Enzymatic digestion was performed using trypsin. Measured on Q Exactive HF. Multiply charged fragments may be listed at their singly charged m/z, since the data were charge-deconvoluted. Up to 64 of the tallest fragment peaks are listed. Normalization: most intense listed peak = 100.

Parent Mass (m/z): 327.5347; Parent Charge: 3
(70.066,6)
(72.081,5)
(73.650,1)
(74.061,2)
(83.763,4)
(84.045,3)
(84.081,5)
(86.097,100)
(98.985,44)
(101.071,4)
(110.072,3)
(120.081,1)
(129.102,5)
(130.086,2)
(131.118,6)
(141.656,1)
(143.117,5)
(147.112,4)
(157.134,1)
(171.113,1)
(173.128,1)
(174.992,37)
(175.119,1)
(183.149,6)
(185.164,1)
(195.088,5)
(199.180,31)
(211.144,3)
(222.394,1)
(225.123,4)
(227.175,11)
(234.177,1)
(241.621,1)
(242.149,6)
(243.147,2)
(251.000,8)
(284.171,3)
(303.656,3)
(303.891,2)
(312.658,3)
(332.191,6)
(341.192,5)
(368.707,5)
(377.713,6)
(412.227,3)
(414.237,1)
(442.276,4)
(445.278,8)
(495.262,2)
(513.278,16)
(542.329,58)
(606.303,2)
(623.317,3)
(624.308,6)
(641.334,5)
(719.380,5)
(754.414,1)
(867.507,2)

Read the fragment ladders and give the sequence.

Neutral precursor mass: 979.582 Da, from m/z 327.5347 at charge 3+.

y series, reading in from the C-terminus, initial value water plus a proton (19.018):
y1 147.112: +128.094 = K
y2 284.171: +137.059 = H
y3 341.192: +57.021 = G
y4 412.227: +71.035 = A
y5 513.278: +101.051 = T
y6 641.334: +128.056 = Q
y7 754.414: +113.080 = L/I
y8 867.507: +113.093 = L/I
Remainder from the last y ion to MH+: 113.08 = L/I

The peptide in the match is LILQTAGHK, at 979.581 Da by calculation. Caveat: nothing in these steps tells L from I.

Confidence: 99%
Annotated peaks:
74.061: y1++
84.045: Imm-Q-NH3
84.081: Imm-K-NH3
86.097: Imm-L/I
101.071: Imm-Q
110.072: Imm-H
129.102: y1-H2O
130.086: y1-NH3
147.112: y1
195.088: internal GH
199.180: a2
227.175: b2
242.149: internal LQ
284.171: y2
312.658: y6-NH3++
341.192: y3
368.707: y7-H2O++
377.713: y7++
412.227: y4
495.262: y5-H2O
513.278: y5
624.308: y6-NH3
641.334: y6
754.414: y7
867.507: y8